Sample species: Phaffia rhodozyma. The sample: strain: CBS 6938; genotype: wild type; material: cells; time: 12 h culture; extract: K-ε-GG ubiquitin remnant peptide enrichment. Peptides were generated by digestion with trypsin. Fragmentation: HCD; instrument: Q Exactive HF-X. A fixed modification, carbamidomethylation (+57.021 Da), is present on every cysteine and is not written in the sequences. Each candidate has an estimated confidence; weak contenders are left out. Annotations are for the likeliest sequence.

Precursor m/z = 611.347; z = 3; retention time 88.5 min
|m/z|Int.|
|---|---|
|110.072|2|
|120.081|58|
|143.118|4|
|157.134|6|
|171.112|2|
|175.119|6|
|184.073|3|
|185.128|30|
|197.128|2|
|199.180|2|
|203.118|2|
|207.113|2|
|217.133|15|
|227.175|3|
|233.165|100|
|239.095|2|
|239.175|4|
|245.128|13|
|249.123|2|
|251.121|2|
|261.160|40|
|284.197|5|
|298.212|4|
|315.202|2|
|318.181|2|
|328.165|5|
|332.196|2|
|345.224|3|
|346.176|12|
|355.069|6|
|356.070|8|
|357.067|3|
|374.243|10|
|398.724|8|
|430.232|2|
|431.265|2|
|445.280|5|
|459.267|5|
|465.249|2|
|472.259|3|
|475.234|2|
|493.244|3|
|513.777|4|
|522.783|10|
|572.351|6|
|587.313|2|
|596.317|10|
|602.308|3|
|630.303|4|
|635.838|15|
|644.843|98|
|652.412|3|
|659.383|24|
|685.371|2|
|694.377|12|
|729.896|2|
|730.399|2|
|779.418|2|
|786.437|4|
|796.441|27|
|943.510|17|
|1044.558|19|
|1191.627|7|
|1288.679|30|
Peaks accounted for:
175.119: y1 +R
345.224: y3 +GI
459.267: y4 +N
572.351: y5 +L
659.383: y6 +S
796.441: y7 +H
398.724: y7++
943.510: y8 +F
472.259: y8++
1044.558: y9 +T
522.783: y9++
1191.627: y10 +F
596.317: y10++
1288.679: y11 +P
644.843: y11++
694.377: y12++ +V
729.896: y13++ +A
786.437: y14++ +L
261.160: b2 +FI
374.243: b3 +L
445.280: b4 +A
779.418: y7-NH3
513.777: y9-H2O++
587.313: y10-H2O++
635.838: y11-H2O++
685.371: y12-H2O++
233.165: a2
143.118: AV-CO internal
157.134: LA-CO internal
171.112: AV internal
185.128: LA internal
197.128: VP internal
199.180: IL-CO internal
217.133: PF-CO internal
227.175: IL internal
245.128: PF internal
249.123: FT internal
284.197: LAV internal
298.212: ILA internal
328.165: PFT-H2O internal
346.176: PFT internal
493.244: PFTF internal
630.303: PFTFH internal
110.072: Imm-H
120.081: Imm-F
730.399: y13++ isotope
Peptide: FILAVPFTFHSLNGIR
P(correct): 99%
Competing matches: -
PTMs: none
Formula: C89H134N22O20
Theoretical neutral mass: 1831.0145 Da
Matched intensity: 92%
Bonds covered: 13 of 15
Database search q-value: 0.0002
From protein: Succinate dehydrogenase, cytochrome b subunit (A0A0F7SQV8)
Residues: 134-149
Protein's organism: Phaffia rhodozyma
Order not fixed by the main ion series: F1-I2, G14-I15